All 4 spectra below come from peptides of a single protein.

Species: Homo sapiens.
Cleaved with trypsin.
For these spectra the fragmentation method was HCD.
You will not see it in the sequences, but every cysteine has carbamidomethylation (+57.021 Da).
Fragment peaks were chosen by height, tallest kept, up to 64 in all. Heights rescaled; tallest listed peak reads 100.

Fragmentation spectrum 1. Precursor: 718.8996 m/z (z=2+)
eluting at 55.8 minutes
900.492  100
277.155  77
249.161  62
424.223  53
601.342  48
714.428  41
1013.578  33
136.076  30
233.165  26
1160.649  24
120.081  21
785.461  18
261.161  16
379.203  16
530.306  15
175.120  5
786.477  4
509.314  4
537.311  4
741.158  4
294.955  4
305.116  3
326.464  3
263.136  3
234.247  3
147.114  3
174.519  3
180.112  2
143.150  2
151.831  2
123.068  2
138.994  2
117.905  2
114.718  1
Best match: YLFLN(+0.98)AIANQLR [very high]
Identified fragments:
900.492  100 <y8>
277.155  77 <b2>
249.161  62 <a2>
424.223  53 <b3>
601.342  48 <y5>
714.428  41 <y6>
1013.578  33 <y9>
136.076  30 <Y immonium>
233.165  26 <internal LF-CO>
1160.649  24 <y10>
120.081  21 <F immonium>
785.461  18 <y7>
261.161  16 <internal LF>
379.203  16 <unknown>
530.306  15 <y4>
175.120  5 <y1>
786.477  4 <unknown>
509.314  4 <a4>
537.311  4 <b4>
741.158  4 <unknown>
294.955  4 <unknown>
305.116  3 <unknown>
326.464  3 <unknown>
263.136  3 <unknown>
234.247  3 <unknown>
147.114  3 <unknown>
174.519  3 <unknown>
180.112  2 <unknown>
143.150  2 <unknown>
151.831  2 <unknown>
123.068  2 <unknown>
138.994  2 <unknown>
117.905  2 <unknown>
114.718  1 <unknown>

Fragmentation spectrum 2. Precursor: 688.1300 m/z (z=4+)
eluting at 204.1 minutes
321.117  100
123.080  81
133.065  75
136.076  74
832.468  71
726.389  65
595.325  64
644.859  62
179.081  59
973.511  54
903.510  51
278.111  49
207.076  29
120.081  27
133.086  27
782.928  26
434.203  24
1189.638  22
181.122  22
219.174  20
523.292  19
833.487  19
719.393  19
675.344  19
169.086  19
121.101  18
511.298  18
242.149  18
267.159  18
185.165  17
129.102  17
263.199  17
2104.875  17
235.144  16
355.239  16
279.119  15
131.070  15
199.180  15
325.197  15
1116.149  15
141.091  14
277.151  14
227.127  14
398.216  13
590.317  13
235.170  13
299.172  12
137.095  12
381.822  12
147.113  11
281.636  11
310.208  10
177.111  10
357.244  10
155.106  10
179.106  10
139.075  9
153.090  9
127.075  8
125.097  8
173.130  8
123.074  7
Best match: (+43.01)-YNLQLINALVLYVGTQAIAHIHNK [very high]
Identified fragments:
321.117  100 <b2>
123.080  81 <unknown>
133.065  75 <unknown>
136.076  74 <Y immonium>
832.468  71 <y7>
726.389  65 <y13++>
595.325  64 <y11++>
644.859  62 <y12++>
179.081  59 <a1>
973.511  54 <b8>
903.510  51 <y8>
278.111  49 <unknown>
207.076  29 <b1>
120.081  27 <unknown>
133.086  27 <unknown>
782.928  26 <y14++>
434.203  24 <b3>
1189.638  22 <y11>
181.122  22 <unknown>
219.174  20 <unknown>
523.292  19 <unknown>
833.487  19 <unknown>
719.393  19 <y6>
675.344  19 <b5>
169.086  19 <unknown>
121.101  18 <unknown>
511.298  18 <y4>
242.149  18 <internal LQ>
267.159  18 <unknown>
185.165  17 <unknown>
129.102  17 <y1-H2O>
263.199  17 <unknown>
2104.875  17 <unknown>
235.144  16 <unknown>
355.239  16 <unknown>
279.119  15 <unknown>
131.070  15 <unknown>
199.180  15 <unknown>
325.197  15 <unknown>
1116.149  15 <unknown>
141.091  14 <unknown>
277.151  14 <internal LY>
227.127  14 <unknown>
398.216  13 <y3>
590.317  13 <unknown>
235.170  13 <unknown>
299.172  12 <internal INA>
137.095  12 <unknown>
381.822  12 <unknown>
147.113  11 <y1>
281.636  11 <unknown>
310.208  10 <unknown>
177.111  10 <unknown>
357.244  10 <unknown>
155.106  10 <unknown>
179.106  10 <unknown>
139.075  9 <unknown>
153.090  9 <unknown>
127.075  8 <unknown>
125.097  8 <unknown>
173.130  8 <unknown>
123.074  7 <unknown>

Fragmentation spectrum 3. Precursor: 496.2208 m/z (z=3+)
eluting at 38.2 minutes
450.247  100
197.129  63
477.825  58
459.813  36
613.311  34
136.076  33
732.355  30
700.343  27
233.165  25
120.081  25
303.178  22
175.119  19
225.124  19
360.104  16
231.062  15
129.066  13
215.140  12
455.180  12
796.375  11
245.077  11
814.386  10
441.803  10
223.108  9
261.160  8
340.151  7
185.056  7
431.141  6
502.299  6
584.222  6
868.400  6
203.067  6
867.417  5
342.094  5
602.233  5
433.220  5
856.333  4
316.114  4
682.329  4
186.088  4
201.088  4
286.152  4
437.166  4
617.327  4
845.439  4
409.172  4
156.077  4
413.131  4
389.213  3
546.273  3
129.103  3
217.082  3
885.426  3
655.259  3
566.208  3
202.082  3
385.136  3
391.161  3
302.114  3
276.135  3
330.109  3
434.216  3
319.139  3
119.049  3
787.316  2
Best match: EIDDEANSYFQR [very high]
Identified fragments:
450.247  100 <y3>
197.129  63 <unknown>
477.825  58 <unknown>
459.813  36 <unknown>
613.311  34 <y4>
136.076  33 <Y immonium>
732.355  30 <unknown>
700.343  27 <y5>
233.165  25 <unknown>
120.081  25 <F immonium>
303.178  22 <y2>
175.119  19 <y1>
225.124  19 <b2-H2O>
360.104  16 <internal DDE>
231.062  15 <internal DD>
129.066  13 <unknown>
215.140  12 <a2>
455.180  12 <b4-H2O>
796.375  11 <y6-H2O>
245.077  11 <internal DE>
814.386  10 <y6>
441.803  10 <unknown>
223.108  9 <unknown>
261.160  8 <unknown>
340.151  7 <b3-H2O>
185.056  7 <unknown>
431.141  6 <internal DDEA>
502.299  6 <unknown>
584.222  6 <b5-H2O>
868.400  6 <y7-NH3>
203.067  6 <internal DD-CO>
867.417  5 <y7-H2O>
342.094  5 <internal DDE-H2O>
602.233  5 <b5>
433.220  5 <y3-NH3>
856.333  4 <b8-H2O>
316.114  4 <internal DEA>
682.329  4 <y5-H2O>
186.088  4 <internal AN>
201.088  4 <internal EA>
286.152  4 <y2-NH3>
437.166  4 <unknown>
617.327  4 <unknown>
845.439  4 <unknown>
409.172  4 <unknown>
156.077  4 <unknown>
413.131  4 <unknown>
389.213  3 <unknown>
546.273  3 <unknown>
129.103  3 <unknown>
217.082  3 <internal DE-CO>
885.426  3 <y7>
655.259  3 <b6-H2O>
566.208  3 <unknown>
202.082  3 <internal NS>
385.136  3 <unknown>
391.161  3 <unknown>
302.114  3 <unknown>
276.135  3 <internal FQ>
330.109  3 <unknown>
434.216  3 <unknown>
319.139  3 <unknown>
119.049  3 <unknown>
787.316  2 <b7>

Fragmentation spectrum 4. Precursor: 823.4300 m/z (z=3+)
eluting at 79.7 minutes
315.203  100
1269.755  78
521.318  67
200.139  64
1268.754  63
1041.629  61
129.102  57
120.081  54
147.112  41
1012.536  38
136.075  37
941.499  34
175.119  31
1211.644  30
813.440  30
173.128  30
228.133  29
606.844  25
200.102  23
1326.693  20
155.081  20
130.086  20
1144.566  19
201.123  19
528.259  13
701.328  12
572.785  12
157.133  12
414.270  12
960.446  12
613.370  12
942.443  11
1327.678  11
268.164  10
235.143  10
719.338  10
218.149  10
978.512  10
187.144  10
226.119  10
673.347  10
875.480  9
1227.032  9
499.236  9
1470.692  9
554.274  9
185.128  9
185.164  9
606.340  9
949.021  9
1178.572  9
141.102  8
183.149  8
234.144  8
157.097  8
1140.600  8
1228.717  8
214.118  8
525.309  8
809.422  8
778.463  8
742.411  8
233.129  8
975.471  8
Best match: MQGSITTPGSIALAQAQAQ(+0.98)AQVPAK [high]; or MQGSITTPGSIALAQAQAQAQ(+0.98)VPAK [very low]
Identified fragments (first sequence):
315.203  100 <y3>
1269.755  78 <unknown>
521.318  67 <unknown>
200.139  64 <y2-H2O>
1268.754  63 <unknown>
1041.629  61 <unknown>
129.102  57 <y1-H2O>
120.081  54 <unknown>
147.112  41 <y1>
1012.536  38 <y10>
136.075  37 <unknown>
941.499  34 <y9>
175.119  31 <unknown>
1211.644  30 <y12>
813.440  30 <y8>
173.128  30 <unknown>
228.133  29 <unknown>
606.844  25 <unknown>
200.102  23 <unknown>
1326.693  20 <unknown>
155.081  20 <unknown>
130.086  20 <y1-NH3>
1144.566  19 <b12>
201.123  19 <y2-NH3>
528.259  13 <unknown>
701.328  12 <b7-H2O>
572.785  12 <unknown>
157.133  12 <unknown>
414.270  12 <y4>
960.446  12 <b10>
613.370  12 <y6>
942.443  11 <b10-H2O>
1327.678  11 <unknown>
268.164  10 <internal VPA>
235.143  10 <unknown>
719.338  10 <b7>
218.149  10 <y2>
978.512  10 <unknown>
187.144  10 <unknown>
226.119  10 <unknown>
673.347  10 <unknown>
875.480  9 <y18++>
1227.032  9 <unknown>
499.236  9 <b5-H2O>
1470.692  9 <unknown>
554.274  9 <unknown>
185.128  9 <unknown>
185.164  9 <unknown>
606.340  9 <unknown>
949.021  9 <unknown>
1178.572  9 <unknown>
141.102  8 <unknown>
183.149  8 <unknown>
234.144  8 <unknown>
157.097  8 <unknown>
1140.600  8 <y11>
1228.717  8 <unknown>
214.118  8 <unknown>
525.309  8 <y5-NH3>
809.422  8 <unknown>
778.463  8 <unknown>
742.411  8 <y7>
233.129  8 <unknown>
975.471  8 <unknown>

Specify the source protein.
CCR4-NOT transcription complex subunit 1 (CNOT1, A5YKK6).